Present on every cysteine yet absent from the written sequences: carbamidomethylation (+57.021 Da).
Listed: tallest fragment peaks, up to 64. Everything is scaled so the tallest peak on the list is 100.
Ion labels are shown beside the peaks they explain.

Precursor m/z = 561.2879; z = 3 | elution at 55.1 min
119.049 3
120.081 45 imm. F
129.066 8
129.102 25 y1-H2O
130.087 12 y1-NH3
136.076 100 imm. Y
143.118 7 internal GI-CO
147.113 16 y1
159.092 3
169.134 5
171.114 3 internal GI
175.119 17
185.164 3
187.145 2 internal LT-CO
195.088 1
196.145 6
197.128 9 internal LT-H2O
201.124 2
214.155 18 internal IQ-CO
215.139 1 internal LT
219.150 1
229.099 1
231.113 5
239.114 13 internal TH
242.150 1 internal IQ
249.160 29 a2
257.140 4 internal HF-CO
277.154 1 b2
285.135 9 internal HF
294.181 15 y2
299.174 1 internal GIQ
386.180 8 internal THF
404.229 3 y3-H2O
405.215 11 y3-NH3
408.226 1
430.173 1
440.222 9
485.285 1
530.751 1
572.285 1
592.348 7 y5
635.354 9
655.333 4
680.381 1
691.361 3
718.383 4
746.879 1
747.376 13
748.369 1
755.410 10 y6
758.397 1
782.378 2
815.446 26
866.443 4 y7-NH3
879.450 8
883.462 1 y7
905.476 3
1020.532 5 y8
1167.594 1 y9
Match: YLTHFHQYGIQFK (very high)
Mods: none
Theoretical neutral mass: 1680.8413 Da
Cleavages seen: 8 of 12
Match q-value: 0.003
Observed mass: 1680.842 Da
Residues the ladder does not order: Y1-L2, T3-H4, G9-Q11

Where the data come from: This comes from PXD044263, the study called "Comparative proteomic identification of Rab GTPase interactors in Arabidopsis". The sample analysed here came from Arabidopsis thaliana. The sample: strain: Col-0; material: roots; treatment: naphthyl acetic acid; dose: 5 µM; time: 3 days after treatment (17 days growth); medium: 0.3x Murashige and Skoog, 1% sucrose, liquid; extract: anti-GFP co-immunoprecipitation of crosslinked microsomes. Enzymatic digestion was performed using trypsin. The instrument was Q Exactive.